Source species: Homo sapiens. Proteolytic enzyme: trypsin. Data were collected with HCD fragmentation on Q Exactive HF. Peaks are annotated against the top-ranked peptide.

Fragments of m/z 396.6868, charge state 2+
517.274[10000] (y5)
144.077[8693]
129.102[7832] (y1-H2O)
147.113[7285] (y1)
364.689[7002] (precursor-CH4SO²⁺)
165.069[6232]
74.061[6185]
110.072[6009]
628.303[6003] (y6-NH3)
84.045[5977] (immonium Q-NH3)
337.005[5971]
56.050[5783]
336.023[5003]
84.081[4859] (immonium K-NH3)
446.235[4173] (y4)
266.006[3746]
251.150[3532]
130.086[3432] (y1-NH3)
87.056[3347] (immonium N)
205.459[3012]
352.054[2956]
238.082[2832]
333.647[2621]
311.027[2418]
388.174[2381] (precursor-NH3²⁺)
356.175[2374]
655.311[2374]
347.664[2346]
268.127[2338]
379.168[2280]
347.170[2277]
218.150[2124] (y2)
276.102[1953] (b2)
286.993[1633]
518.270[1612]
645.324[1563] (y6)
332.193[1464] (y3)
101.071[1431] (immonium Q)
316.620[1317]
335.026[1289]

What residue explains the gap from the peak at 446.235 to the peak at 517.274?
gap=71.039; residue=alanine (A); residue mass=71.037

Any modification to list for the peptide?
Yes. On the peptide: oxidation on M1.

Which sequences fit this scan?
M[Oxidation]QANNAK
Probability: 99%

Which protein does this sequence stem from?
Large ribosomal subunit protein eL29 (RPL29, P47914), residues 57 to 63.

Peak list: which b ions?
b2.

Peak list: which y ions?
y1, y2, y3, y4, y5 and y6.